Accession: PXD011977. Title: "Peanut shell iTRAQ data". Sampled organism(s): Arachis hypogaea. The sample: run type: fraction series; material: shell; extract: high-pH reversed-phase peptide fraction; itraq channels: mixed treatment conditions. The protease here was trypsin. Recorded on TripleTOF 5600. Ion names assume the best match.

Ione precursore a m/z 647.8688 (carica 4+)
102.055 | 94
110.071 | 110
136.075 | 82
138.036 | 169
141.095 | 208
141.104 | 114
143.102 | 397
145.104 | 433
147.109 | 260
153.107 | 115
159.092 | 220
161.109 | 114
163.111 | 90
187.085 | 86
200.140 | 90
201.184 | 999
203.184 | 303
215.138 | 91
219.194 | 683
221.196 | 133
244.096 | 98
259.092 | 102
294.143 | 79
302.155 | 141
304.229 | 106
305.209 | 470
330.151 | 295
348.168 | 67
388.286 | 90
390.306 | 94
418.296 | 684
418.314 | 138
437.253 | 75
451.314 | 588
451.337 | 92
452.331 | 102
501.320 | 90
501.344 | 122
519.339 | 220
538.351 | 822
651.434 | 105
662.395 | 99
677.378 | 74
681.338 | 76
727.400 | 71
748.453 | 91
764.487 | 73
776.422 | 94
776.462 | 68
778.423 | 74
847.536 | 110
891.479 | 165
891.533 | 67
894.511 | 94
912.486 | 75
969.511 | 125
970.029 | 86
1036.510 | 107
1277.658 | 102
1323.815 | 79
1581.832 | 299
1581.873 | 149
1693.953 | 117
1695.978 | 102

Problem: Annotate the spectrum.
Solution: y2 (538.351) | b1 (418.296) | y1 (451.314) | b2 (519.339) | b5 (891.479) | b8 (1581.873) | b11++ (969.511) | b2-H2O (501.344) | y3 (651.434) | b6++ (662.395) | immonium E (102.055) | a1 (390.306) | y5 (894.511) | y4-NH3 (748.453) | b10++ (912.486) | int EDK[+304.2054] (677.378)

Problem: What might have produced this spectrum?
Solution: [+304.2054]-LTQEDK[+304.2054]EEIENLSK[+304.2054] (prob. 99%)

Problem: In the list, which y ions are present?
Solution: y1, y2, y3 and y5.